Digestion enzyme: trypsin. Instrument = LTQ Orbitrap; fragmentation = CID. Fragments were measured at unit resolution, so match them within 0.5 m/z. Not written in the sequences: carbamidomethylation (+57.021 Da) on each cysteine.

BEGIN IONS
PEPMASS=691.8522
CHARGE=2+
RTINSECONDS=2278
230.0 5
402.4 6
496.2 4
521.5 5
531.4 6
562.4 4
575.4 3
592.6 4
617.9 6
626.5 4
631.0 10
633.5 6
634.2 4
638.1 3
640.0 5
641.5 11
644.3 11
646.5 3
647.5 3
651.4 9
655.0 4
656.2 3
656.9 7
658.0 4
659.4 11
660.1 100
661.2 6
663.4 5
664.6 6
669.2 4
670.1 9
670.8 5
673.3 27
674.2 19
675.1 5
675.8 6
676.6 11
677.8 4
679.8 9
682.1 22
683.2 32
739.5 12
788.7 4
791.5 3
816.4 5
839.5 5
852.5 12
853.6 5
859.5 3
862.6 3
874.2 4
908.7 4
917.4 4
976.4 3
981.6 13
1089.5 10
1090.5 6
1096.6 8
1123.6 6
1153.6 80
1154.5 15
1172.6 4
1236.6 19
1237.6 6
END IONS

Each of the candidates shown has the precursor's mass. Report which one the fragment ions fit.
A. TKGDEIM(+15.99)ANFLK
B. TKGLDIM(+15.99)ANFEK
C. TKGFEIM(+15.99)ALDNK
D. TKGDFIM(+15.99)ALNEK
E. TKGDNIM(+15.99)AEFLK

Candidate A, TKGDEIM(+15.99)ANFLK.

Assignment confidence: 99%
Explained peaks:
b2 230.0
b4 402.4
y4 521.5
b5 531.4
y5-NH3 575.4
y5 592.6
y11^2 641.5
b6 644.3
parent-H2O^2 683.2
y6 739.5
b7 791.5
y7 852.5
y7 M+1 853.6
b8 862.6
b9 976.4
y8 981.6
y9 1096.6
b10 1123.6
y10 1153.6
y10 M+1 1154.5
b11 1236.6
b11 M+1 1237.6